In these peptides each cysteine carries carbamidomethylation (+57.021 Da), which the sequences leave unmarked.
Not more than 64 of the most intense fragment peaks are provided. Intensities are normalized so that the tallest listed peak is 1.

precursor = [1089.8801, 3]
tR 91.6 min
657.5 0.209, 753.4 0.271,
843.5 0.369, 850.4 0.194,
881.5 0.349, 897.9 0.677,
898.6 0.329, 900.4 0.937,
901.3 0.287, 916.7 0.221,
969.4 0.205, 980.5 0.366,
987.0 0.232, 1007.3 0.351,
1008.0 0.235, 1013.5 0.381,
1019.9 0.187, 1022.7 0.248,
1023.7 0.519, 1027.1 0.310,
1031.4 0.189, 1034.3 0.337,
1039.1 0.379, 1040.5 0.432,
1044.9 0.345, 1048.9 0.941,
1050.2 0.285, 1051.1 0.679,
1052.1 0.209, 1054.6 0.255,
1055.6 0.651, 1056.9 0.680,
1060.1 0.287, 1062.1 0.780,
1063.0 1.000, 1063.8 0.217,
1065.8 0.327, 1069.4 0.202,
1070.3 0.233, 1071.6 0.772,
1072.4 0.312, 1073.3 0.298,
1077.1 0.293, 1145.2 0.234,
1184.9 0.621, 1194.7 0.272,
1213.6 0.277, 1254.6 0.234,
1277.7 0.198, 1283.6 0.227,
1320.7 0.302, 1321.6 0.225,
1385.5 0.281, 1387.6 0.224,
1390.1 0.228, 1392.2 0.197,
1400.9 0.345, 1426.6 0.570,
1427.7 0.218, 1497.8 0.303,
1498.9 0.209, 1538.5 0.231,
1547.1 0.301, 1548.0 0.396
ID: ERPIGDLVVGLQQLGADADCFLGTNCPPVR (highly likely)
Modifications: only the fixed ones; Calculated monoisotopic mass: 3266.6176 Da; Matched intensity: 27%; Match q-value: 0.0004; Measured neutral mass: 3266.618 Da; Residues whose order the peaks leave open: E1-V8, G10-L11, Q13-D17, A18-C20, T24-C26
Peak annotations:
843.5: y7
900.4: y8
1013.5: y9
1060.1: y19 2+
1145.2: y21 2+
1194.7: y22 2+
1277.7: b12
881.5: b17 2+
1054.6: b20 2+
1184.9: b22 2+
1400.9: b26 2+
1497.8: b28 2+
1547.1: b29 2+
987.0: y18-H2O 2+
1254.6: b24-H2O 2+
753.4: a7
1320.7: y11 or b25 2+
901.3: y8 iso1

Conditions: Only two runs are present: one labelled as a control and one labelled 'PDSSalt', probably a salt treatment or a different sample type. Digestion of the proteins employed trypsin. Fragmentation was carried out by CID. Low-resolution MS/MS; allow 0.5 m/z on fragment masses.